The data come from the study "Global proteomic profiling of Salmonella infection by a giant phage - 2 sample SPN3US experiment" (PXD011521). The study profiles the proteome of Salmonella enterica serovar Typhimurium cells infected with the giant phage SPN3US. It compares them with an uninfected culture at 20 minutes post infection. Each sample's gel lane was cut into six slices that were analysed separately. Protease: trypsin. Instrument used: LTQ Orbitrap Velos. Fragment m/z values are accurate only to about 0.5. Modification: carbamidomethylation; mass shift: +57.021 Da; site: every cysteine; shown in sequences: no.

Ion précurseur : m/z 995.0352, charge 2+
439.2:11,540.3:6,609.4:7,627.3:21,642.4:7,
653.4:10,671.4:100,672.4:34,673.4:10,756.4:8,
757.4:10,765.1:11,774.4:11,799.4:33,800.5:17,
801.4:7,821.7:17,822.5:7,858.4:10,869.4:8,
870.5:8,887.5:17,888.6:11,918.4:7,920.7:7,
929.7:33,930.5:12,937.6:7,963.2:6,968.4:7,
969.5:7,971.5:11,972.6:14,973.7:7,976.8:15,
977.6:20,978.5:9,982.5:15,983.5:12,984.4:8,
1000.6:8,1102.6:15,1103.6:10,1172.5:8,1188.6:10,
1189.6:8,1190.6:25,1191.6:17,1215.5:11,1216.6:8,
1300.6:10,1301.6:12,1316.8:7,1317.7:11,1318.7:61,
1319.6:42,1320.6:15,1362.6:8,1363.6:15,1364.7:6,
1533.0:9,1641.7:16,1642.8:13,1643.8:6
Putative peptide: GGLTQGLM(ox)LLW(kyn)QPLIDTL - 0.40; alternatively none of these - 0.60
Annotated peaks: 439.2 [b5-H2O] | 609.4 [b7-H2O] | 627.3 [b7] | 653.4 [y6-H2O] | 671.4 [y6] | 672.4 [y6 isotope] | 756.4 [b8-H2O] | 757.4 [b8-NH3] | 774.4 [b8] | 799.4 [y7] | 800.5 [y7 isotope] | 869.4 [b9-H2O] | 887.5 [b9] | 888.6 [b9 isotope] | 971.5 [y8-H2O] | 982.5 [b10-H2O] | 1000.6 [b10] | 1102.6 [y9] | 1103.6 [y9 isotope] | 1172.5 [b11-H2O] | 1190.6 [b11] | 1191.6 [b11 isotope] | 1215.5 [y10] | 1216.6 [y10 isotope] | 1300.6 [b12-H2O] | 1301.6 [b12-NH3] | 1318.7 [b12] | 1319.6 [b12 isotope] | 1362.6 [y11] | 1533.0 [y13]